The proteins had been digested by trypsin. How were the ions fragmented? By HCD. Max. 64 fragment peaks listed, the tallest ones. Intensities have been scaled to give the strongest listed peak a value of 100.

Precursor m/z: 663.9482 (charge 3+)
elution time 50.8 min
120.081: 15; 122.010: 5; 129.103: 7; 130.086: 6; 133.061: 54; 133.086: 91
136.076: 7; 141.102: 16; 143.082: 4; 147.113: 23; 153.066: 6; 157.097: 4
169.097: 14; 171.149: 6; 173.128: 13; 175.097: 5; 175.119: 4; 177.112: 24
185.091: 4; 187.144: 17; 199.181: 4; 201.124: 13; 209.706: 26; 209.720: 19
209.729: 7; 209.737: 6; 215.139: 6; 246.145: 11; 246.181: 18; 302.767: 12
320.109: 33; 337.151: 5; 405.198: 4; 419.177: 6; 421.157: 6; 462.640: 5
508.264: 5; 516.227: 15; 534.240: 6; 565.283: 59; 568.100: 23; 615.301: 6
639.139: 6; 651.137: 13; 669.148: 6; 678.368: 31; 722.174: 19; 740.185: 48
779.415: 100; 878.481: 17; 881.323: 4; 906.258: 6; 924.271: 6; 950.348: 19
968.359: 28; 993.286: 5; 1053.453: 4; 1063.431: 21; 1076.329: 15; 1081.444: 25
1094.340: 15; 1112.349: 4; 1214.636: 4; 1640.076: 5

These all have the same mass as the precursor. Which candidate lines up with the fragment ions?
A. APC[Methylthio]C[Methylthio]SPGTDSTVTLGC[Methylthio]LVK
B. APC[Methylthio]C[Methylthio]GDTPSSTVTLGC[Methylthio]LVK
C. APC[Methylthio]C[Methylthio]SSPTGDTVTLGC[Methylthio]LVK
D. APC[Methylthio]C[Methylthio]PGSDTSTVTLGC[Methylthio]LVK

B

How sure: very strong
Assignments:
779.415	y7
565.283	y5
740.185	b7
320.109	int LGC[Methylthio]
678.368	y6
147.113	y1
568.100	int PC[Methylthio]C[Methylthio]GD
722.174	b7-H2O
246.181	y2
878.481	y8
141.102	a2
1094.340	b11-H2O
169.097	b2
129.103	y1-H2O
639.139	b6
906.258	b9-H2O
421.157	int TLGC[Methylthio]
130.086	y1-NH3
669.148	int PC[Methylthio]C[Methylthio]GDT
419.177	int GC[Methylthio]LV
924.271	b9
993.286	b10-H2O
508.264	y4
1112.349	b11